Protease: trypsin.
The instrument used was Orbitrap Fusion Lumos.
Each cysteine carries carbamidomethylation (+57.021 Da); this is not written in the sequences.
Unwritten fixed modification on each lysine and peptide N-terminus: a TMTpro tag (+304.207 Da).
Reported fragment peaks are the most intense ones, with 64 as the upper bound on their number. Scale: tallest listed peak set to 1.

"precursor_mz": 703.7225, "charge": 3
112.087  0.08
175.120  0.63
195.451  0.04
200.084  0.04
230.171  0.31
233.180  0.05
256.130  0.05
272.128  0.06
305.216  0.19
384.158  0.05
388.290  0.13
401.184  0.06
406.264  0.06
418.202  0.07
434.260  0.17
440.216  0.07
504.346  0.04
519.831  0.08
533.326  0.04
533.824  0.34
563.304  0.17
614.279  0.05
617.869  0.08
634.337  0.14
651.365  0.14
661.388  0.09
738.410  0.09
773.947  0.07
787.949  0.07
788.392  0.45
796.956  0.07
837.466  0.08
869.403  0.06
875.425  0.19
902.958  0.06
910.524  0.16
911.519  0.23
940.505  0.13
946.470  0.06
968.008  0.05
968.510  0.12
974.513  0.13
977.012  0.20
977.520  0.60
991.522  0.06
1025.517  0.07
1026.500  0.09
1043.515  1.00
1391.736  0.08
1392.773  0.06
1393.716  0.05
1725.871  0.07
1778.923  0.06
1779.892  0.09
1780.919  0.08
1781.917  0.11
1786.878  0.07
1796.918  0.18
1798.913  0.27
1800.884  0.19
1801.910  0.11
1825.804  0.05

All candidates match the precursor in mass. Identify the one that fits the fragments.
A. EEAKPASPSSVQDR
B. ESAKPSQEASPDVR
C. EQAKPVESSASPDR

(A)

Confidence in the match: 0.99
Labelled peaks: imm. R-NH3 at 112.087, y_1+ at 175.120, PAS internal at 256.130, cleaved tag at 305.216, y_3-NH3+ at 401.184, a_1+ at 406.264, y_3+ at 418.202, b_1+ at 434.260, PASPS internal at 440.216, AK internal at 504.346, b_4++ at 533.824, b_2+ at 563.304, PSSVQD internal at 614.279, b_6++ at 617.869, b_3+ at 634.337, b_7++ at 661.388, y_11++ at 738.410, b_10-H2O++ at 787.949, y_7+ at 788.392, b_10++ at 796.956, b_11-H2O++ at 837.466, y_8+ at 875.425, y_9+ at 946.470, b_13++ at 968.008, b_13++ M+1 at 968.510, y_10-H2O+ at 1025.517, y_10-NH3+ at 1026.500, y_10+ at 1043.515